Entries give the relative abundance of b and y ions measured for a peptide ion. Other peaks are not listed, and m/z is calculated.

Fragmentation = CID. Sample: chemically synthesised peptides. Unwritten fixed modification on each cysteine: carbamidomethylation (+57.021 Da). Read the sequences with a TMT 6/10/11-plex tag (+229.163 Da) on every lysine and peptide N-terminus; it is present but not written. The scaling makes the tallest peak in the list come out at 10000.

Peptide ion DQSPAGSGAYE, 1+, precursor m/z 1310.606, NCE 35
ion 473.256: 1801 [b2]
ion 560.288: 5498 [b3]
ion 583.236: 200 [y6]
ion 657.341: 600 [b4]
ion 728.378: 3601 [b5]
ion 751.326: 2600 [y8]
ion 785.399: 2700 [b6]
ion 838.358: 500 [y9]
ion 872.431: 3501 [b7]
ion 929.453: 4500 [b8]
ion 966.416: 700 [y10]
ion 1000.490: 9800 [b9]
ion 1163.553: 10000 [b10]

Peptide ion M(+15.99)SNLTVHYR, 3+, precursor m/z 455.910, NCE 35
ion 175.119: 1428 [y1]
ion 238.124: 3333 [y3^2]
ion 287.658: 2380 [y4^2]
ion 338.182: 6191 [y2]
ion 377.206: 1428 [b1]
ion 394.724: 1428 [y6^2]
ion 475.241: 10000 [y3]
ion 514.773: 2856 [b7^2]
ion 574.310: 10000 [y4]
ion 578.281: 5713 [b3]
ion 596.305: 1428 [b8^2]
ion 675.357: 7144 [y5]
ion 691.365: 3333 [b4]
ion 788.441: 476 [y6]
ion 792.412: 952 [b5]
ion 891.481: 952 [b6]

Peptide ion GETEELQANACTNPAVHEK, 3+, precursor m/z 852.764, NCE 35
ion 321.692: 1311 [y3^2]
ion 371.226: 328 [y4^2]
ion 376.276: 3279 [y1]
ion 406.745: 164 [y5^2]
ion 416.234: 492 [b2]
ion 455.271: 2622 [y6^2]
ion 505.318: 3936 [y2]
ion 512.293: 984 [y7^2]
ion 517.282: 492 [b3]
ion 562.817: 820 [y8^2]
ion 642.377: 10000 [y3]
ion 646.325: 1639 [b4]
ion 678.351: 1476 [y10^2]
ion 735.372: 492 [y11^2]
ion 741.446: 3606 [y4]
ion 770.891: 1476 [y12^2]
ion 775.367: 4426 [b5]
ion 812.483: 1476 [y5]
ion 834.920: 656 [y13^2]
ion 888.451: 3115 [b6]
ion 891.462: 984 [y14^2]
ion 909.536: 8032 [y6]
ion 955.983: 492 [y15^2]
ion 1016.510: 3606 [b7]
ion 1020.505: 164 [y16^2]
ion 1023.578: 1476 [y7]
ion 1026.486: 1311 [b17^2]
ion 1071.028: 984 [y17^2]
ion 1087.547: 2622 [b8]
ion 1091.008: 2458 [b18^2]
ion 1124.626: 1639 [y8]
ion 1135.550: 164 [y18^2]
ion 1201.590: 3442 [b9]
ion 1272.627: 2295 [b10]
ion 1284.657: 1311 [y9]
ion 1355.694: 492 [y10]
ion 1432.658: 492 [b11]
ion 1469.737: 328 [y11]
ion 1533.705: 492 [b12]
ion 1540.774: 328 [y12]
ion 1647.748: 1639 [b13]
ion 1815.838: 164 [b15]
ion 1914.906: 328 [b16]

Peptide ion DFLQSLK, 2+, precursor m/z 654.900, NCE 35
ion 345.197: 7998 [b1]
ion 376.276: 8101 [y1]
ion 489.360: 3501 [y2]
ion 492.266: 6499 [b2]
ion 576.392: 10000 [y3]
ion 605.350: 8301 [b3]
ion 704.450: 7500 [y4]
ion 733.408: 7598 [b4]
ion 817.534: 6499 [y5]
ion 820.440: 4099 [b5]
ion 933.524: 3101 [b6]
ion 964.603: 8398 [y6]